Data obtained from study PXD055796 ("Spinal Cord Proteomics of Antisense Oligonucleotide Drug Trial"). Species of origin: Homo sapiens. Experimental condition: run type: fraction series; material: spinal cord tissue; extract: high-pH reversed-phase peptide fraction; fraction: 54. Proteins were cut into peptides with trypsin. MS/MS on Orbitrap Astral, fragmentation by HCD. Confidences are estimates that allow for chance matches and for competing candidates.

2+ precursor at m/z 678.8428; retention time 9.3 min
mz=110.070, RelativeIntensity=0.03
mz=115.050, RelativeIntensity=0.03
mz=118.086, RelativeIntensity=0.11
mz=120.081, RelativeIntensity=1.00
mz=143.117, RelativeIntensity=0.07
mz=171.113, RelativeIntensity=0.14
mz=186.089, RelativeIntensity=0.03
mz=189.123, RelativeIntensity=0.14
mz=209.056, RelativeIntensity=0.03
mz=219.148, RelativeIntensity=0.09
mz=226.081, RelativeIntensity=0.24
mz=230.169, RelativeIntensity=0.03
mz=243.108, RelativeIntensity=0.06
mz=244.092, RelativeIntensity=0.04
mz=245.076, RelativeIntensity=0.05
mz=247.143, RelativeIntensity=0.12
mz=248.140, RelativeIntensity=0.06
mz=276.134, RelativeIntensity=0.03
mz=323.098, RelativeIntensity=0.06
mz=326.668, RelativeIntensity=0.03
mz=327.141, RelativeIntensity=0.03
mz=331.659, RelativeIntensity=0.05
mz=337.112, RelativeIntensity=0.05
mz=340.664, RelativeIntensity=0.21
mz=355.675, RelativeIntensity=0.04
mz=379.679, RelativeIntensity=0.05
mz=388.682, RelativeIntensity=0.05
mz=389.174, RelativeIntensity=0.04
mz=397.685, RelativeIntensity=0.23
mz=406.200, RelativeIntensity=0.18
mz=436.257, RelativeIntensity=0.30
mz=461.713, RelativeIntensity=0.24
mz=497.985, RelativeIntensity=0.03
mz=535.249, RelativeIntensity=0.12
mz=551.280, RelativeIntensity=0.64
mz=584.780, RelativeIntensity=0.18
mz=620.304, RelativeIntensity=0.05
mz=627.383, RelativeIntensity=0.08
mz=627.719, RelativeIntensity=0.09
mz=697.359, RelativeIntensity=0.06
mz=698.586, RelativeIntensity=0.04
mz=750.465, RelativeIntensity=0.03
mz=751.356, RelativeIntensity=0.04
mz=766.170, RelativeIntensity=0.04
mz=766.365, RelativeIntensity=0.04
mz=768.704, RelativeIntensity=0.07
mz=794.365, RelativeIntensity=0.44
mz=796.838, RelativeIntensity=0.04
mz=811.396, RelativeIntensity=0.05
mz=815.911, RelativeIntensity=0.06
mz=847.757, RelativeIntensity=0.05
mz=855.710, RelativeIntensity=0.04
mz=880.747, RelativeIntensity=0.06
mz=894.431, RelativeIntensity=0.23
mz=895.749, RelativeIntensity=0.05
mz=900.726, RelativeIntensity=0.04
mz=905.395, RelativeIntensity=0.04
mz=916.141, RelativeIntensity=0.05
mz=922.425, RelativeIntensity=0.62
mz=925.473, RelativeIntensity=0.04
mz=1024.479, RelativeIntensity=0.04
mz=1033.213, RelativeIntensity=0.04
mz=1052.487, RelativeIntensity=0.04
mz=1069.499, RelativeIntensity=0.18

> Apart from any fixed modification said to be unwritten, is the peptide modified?
Yes, this peptide carries a TMTpro tag on the N-terminus.

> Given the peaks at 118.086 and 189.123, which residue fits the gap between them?
The gap equals 71.037 and corresponds to alanine (A), which has a residue mass of 71.037.

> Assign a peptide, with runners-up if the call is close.
1. [+304.2071]-MDENQFVAV | 99%

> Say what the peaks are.
  120.081 Imm-F
  551.280 b2
  922.425 b5
  794.365 b4
  436.257 b1
  226.081 internal-EN-H2O
  894.431 a5
  1069.499 b6
  189.123 y2
  171.113 y2-H2O
  247.143 internal-FV
  118.086 y1
  219.148 internal-FV-CO
  243.108 internal-NQ
  248.140 internal-QF-CO
  245.076 internal-DE
  905.395 b5-NH3
  244.092 internal-EN
  276.134 internal-QF

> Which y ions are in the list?
y1 and y2.

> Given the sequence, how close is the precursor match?
Compared with the calculated m/z (678.8431), the error amounts to -0.4 ppm.